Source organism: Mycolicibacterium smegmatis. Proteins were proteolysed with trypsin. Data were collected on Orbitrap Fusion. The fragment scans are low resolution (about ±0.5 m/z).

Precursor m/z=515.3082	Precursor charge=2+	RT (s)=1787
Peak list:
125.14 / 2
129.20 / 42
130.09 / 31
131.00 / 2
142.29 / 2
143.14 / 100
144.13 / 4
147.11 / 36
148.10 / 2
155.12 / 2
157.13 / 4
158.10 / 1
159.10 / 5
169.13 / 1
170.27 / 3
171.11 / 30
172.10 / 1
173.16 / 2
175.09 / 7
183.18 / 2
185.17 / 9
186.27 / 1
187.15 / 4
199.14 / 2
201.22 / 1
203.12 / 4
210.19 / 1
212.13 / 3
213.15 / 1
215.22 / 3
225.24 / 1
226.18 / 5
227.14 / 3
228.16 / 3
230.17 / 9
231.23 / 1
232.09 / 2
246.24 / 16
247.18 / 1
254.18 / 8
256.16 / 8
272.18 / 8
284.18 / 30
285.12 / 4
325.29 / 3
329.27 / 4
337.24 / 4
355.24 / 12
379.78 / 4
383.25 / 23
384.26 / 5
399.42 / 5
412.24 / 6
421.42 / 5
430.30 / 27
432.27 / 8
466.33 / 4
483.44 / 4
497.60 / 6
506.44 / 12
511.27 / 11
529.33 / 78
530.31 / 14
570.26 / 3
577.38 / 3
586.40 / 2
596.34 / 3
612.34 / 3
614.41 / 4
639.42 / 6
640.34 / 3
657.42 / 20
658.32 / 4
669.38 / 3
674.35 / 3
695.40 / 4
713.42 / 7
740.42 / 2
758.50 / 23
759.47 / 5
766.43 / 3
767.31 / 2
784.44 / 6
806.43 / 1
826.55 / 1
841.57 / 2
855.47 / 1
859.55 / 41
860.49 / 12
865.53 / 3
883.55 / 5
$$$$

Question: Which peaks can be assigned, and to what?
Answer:
* 147.11 = y1
* 246.24 = y2
* 432.27 = y3
* 529.33 = y4
* 657.42 = y5
* 329.27 = y5 2+
* 758.50 = y6
* 379.78 = y6 2+
* 859.55 = y7
* 430.30 = y7 2+
* 171.11 = b2
* 272.18 = b3
* 784.44 = b7
* 883.55 = b8
* 129.20 = y1-H2O
* 228.16 = y2-H2O
* 511.27 = y4-H2O
* 639.42 = y5-H2O
* 740.42 = y6-H2O
* 841.57 = y7-H2O
* 254.18 = b3-H2O
* 355.24 = b4-H2O
* 766.43 = b7-H2O
* 865.53 = b8-H2O
* 143.14 = a2
* 506.44 = precursor-H2O 2+
* 159.10 = imm(W)
* 530.31 = y4 iso1
* 658.32 = y5 iso1
* 759.47 = y6 iso1
* 767.31 = b7-H2O iso1
* 860.49 = y7 iso1

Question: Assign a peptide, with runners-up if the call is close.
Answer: GLTTKPWVK (confidence 0.99)

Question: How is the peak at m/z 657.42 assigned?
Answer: Ion y5 is the peak at m/z 657.42: the last 5 residues (KPWVK), charge 1+.

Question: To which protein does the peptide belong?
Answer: Aconitate hydratase A (acnA, A0QX20), residues 501 to 509.